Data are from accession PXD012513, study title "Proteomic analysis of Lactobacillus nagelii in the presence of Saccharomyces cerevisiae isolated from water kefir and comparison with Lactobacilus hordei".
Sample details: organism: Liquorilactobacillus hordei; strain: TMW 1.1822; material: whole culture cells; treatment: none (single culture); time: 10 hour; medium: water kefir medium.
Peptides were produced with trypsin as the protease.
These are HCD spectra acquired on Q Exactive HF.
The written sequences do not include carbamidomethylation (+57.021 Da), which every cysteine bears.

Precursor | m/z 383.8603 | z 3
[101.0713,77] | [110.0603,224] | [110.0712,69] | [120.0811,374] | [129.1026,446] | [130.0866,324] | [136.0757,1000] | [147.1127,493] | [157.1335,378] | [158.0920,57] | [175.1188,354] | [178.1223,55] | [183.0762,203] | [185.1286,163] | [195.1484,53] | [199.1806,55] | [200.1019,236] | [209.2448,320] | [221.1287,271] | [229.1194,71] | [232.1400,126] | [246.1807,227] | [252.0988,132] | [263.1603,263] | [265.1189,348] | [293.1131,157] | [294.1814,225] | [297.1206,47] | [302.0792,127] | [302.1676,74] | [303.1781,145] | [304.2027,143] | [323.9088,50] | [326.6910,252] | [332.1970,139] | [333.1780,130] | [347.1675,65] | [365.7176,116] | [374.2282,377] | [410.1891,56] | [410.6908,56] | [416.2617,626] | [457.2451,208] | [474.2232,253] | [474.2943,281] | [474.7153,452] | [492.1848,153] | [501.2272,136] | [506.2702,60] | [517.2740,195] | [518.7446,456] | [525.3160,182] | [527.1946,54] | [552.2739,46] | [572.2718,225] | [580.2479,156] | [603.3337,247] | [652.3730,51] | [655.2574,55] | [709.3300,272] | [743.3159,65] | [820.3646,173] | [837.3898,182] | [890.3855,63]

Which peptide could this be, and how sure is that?
#1 LAQQHDYFK - firm

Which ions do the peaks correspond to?
101.0713	imm. Q
110.0712	imm. H
120.0811	imm. F
129.1026	y1-H2O
130.0866	y1-NH3
136.0757	imm. Y
147.1127	y1
157.1335	a2
185.1286	b2
200.1019	AQ internal
294.1814	y2
347.1675	b6²⁺
410.1891	y6-H2O²⁺
410.6908	y6-H2O²⁺ isotope
457.2451	y3
474.2232	y7-H2O²⁺
474.7153	y7-NH3²⁺
518.7446	y8²⁺
572.2718	y4
709.3300	y5
820.3646	y6-NH3
837.3898	y6

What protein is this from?
DNA polymerase I (polA, A0A3Q8C9T4, Liquorilactobacillus hordei), residues 427 to 435.

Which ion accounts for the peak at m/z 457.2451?
For m/z 457.2451, the assignment is y3: the last 3 residues (YFK), charge 1+.

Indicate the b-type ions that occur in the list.
b2 and b6.

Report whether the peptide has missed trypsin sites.
No missed sites.